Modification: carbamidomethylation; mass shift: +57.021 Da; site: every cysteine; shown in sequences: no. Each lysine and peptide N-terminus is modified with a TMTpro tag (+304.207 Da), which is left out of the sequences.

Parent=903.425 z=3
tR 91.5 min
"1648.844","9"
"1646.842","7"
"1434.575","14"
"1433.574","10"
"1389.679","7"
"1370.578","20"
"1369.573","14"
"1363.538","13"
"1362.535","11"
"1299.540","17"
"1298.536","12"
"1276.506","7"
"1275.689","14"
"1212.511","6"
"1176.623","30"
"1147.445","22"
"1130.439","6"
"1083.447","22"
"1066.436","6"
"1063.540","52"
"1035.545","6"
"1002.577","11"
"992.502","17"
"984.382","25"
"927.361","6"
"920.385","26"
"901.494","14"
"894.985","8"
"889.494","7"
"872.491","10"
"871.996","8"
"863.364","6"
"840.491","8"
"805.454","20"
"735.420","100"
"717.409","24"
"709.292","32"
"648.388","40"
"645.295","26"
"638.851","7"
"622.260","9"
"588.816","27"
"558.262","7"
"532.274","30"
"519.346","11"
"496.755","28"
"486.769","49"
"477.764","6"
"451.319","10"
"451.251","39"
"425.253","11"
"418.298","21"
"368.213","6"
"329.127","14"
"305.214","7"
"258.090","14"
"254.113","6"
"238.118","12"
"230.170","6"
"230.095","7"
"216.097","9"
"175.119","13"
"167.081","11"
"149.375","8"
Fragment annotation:
ion	m/z
y1 +R	175.119
y5	622.260
y6 +S	709.292
y7 +W(+31.99)	927.361
y8 +G	984.382
y9 +Y	1147.445
y11 +SQ	1362.535
y12 +A	1433.574
b1 +L	418.298
b2 +T	519.346
b3 +E	648.388
b4 +S	735.420
b6 +PC	992.502
b7 +A	1063.540
b8 +L	1176.623
b9 +V	1275.689
y5-CH4SO	558.262
y6-CH4SO	645.295
y7-CH4SO	863.364
y8-CH4SO	920.385
y9-CH4SO	1083.447
y11-CH4SO	1298.536
y12-CH4SO	1369.573
b4-H2O	717.409
a7	1035.545
int(SQ)	216.097
int(PC-CO)	230.095
int(PC)	258.090
int(PCA)	329.127
tag ion	305.214
y11-CH4SO M+1	1299.540
y11 M+1	1363.538
y12-CH4SO M+1	1370.578
y12 M+1	1434.575
Peptide call: LTESPCALVASQYGW(+31.99)SGNM(+15.99)ER, 0.90
Molecular formula: C108[13C]7H179N29[15N]2O40S2
Calculated mass: 2707.2543 Da
Backbone bonds with an ion: 15 of 20
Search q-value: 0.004
Protein's organism: Homo sapiens
Measured neutral mass: 2707.253 Da

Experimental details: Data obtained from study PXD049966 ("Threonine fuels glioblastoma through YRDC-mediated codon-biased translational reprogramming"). The sample originates from Homo sapiens. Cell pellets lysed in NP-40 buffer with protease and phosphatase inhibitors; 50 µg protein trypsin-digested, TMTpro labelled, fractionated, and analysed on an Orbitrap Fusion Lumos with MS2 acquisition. Conditions of this sample: strain: GSC456; material: glioblastoma stem cells; health: glioblastoma; fraction: 04. The sample was digested using trypsin. Acquired on Orbitrap Fusion Lumos with HCD.